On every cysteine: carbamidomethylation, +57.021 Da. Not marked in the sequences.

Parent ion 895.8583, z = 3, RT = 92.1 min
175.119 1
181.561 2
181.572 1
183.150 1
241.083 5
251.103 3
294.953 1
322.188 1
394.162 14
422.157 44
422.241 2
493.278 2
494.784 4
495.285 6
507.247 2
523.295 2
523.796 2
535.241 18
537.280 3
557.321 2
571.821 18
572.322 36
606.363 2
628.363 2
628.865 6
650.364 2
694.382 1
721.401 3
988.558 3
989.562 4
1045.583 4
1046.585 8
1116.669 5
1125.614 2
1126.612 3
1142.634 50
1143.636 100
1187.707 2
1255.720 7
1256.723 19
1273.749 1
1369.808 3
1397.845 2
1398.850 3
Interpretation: no reliable match

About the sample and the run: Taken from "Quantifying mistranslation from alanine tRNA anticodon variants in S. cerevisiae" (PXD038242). The sample was taken from Saccharomyces cerevisiae. Conditions of this sample: material: cells; medium: medium lacking leucine and uracil. The protease used was trypsin. How were the spectra acquired? On Orbitrap Eclipse, using HCD.